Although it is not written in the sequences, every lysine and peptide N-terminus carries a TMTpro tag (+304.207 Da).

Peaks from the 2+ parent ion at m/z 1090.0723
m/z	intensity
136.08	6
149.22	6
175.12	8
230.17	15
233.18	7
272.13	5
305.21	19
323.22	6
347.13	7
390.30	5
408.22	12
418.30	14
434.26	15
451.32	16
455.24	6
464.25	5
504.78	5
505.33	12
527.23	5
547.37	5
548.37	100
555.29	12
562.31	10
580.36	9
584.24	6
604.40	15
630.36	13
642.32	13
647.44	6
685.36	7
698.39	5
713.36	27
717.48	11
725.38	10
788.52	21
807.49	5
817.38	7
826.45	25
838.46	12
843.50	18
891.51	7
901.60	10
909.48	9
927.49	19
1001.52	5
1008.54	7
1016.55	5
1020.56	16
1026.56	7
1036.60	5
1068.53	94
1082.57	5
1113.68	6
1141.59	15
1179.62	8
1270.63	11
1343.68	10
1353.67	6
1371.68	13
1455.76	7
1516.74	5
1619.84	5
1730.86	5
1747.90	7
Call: EQYLYYGDQLLSLNR (strong, 90%)
Formula: C93[13C]7H152N22[15N]2O30; Calculated mass: 2178.1282 Da; Precursor mass error: +0.9 ppm; Cleavages seen: 7 of 14; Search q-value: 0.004; Source protein: Tryptase beta-2 (Tpsb2, P21845); Location: 93-107; Taxon: Mus musculus; Precursor neutral mass: 2178.130 Da; Order taken from the database: Y6-D8, Q9-N14
Annotation:
175.12  y1
843.50  y7
434.26  b1
562.31  b2
725.38  b3
838.46  b4
1001.52  b5
272.13  y2-NH3
136.08  imm Y
305.21  cleaved tag

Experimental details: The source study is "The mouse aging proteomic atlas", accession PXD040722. The biological source of the sample is Mus musculus. The sample: strain: C57BL/6J; genotype: wild type; mixed in run: ages 6, 15, 24 and 30 months. The protein sample was treated with trypsin for digestion. The spectra were recorded on Orbitrap Fusion Lumos.